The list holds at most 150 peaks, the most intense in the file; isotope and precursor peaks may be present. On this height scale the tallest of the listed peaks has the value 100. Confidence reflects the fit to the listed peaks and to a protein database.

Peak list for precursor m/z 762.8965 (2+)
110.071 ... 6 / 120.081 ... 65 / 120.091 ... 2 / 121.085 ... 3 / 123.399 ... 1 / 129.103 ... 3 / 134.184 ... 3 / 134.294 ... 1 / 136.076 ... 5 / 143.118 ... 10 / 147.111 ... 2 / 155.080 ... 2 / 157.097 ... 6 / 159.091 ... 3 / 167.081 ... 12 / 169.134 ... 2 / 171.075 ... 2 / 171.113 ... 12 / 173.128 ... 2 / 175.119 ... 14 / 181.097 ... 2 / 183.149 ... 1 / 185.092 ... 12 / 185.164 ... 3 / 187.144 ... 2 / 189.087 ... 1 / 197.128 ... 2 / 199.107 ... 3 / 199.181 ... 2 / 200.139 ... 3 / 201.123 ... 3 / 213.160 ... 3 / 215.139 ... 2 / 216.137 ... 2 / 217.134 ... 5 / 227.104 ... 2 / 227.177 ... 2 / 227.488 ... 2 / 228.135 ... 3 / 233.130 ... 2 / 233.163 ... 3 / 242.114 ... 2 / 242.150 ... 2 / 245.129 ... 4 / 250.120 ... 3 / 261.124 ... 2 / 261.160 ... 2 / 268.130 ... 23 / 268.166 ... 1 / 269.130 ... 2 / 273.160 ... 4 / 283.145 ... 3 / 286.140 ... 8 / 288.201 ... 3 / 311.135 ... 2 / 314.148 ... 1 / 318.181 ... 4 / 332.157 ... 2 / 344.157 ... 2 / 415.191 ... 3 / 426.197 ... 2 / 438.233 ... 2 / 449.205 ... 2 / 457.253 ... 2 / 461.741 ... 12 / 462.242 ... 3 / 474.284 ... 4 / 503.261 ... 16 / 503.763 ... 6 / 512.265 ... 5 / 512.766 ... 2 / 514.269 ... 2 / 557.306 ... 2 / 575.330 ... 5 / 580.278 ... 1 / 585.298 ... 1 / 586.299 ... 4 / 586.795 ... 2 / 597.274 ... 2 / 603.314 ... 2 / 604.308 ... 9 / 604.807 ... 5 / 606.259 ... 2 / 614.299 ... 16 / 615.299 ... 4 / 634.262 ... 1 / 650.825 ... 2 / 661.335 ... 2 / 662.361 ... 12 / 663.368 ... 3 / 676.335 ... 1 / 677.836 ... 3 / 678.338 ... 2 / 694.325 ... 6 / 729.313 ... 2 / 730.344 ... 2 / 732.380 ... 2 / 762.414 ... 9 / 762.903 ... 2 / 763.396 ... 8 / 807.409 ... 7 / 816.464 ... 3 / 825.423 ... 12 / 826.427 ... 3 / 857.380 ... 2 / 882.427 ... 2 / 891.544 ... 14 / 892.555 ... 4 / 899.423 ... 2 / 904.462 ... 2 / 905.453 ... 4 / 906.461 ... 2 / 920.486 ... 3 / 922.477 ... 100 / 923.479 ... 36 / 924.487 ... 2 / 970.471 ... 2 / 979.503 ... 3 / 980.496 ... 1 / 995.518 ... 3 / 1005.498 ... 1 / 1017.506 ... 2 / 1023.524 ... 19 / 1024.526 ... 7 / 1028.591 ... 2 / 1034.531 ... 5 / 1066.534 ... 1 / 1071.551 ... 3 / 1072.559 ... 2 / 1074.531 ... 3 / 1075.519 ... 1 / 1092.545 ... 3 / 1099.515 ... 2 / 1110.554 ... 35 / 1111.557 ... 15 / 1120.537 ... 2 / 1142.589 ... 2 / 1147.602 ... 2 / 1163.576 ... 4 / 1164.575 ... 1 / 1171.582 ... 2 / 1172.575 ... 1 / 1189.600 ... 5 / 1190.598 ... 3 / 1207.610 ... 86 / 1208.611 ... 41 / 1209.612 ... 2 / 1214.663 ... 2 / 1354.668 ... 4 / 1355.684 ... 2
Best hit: GLFPSTPYSTWLR 0.99
Formula: C73H105N17O19
Explained intensity: 74%
Fragment ions:
imm F: 120.081
imm F isotope: 121.085
imm Y: 136.076
a2: 143.118
int(PS-CO): 157.097
imm W: 159.091
int(PS-H2O): 167.081
int(ST-H2O): 171.075
b2: 171.113
y1: 175.119
int(TP-H2O): 181.097
int(PS): 185.092
int(ST): 189.087
int(TP): 199.107
int(FP-CO): 217.134
int(PY-CO): 233.130
int(FP): 245.129
int(PY): 261.124
int(PST-H2O): 268.130
int(PST): 286.140
y2: 288.201
int(FPS-H2O): 314.148
b3: 318.181
int(FPS): 332.157
int(STPY): 449.205
y3-NH3: 457.253
y7²⁺: 461.741
y7²⁺ isotope: 462.242
y3: 474.284
y8-H2O²⁺: 503.261
y8-H2O²⁺ isotope: 503.763
y8²⁺: 512.265
y8²⁺ isotope: 512.766
y4: 575.330
b6-H2O: 585.298
b6: 603.314
y10²⁺: 604.308
y10²⁺ isotope: 604.807
y5: 662.361
y5 isotope: 663.368
y11²⁺: 677.836
y11²⁺ isotope: 678.338
y6-H2O: 807.409
y6: 825.423
y6 isotope: 826.427
y7-H2O: 904.462
y7-NH3: 905.453
y7-NH3 isotope: 906.461
y7: 922.477
y7 isotope: 923.479
y8: 1023.524
y8 isotope: 1024.526
y9-H2O: 1092.545
y9: 1110.554
y9 isotope: 1111.557
y10-H2O: 1189.600
y10-H2O isotope: 1190.598
y10: 1207.610
y10 isotope: 1208.611
y10 2nd isotope: 1209.612
y11: 1354.668
Another precursor seems to contribute: LFSKPTYSAFLNLLNNYQR/3 at m/z 763.74, with b2 261.160, y5 694.325, b8 924.487, b9 995.518, y8 1034.531, b10 1142.589

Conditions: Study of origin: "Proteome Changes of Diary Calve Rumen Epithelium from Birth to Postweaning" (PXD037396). The material is from Bos taurus. Sample conditions: strain: Holstein; material: rumen epithelium. The proteins had been digested by trypsin. Recorded with HCD fragmentation (instrument: Q Exactive HF).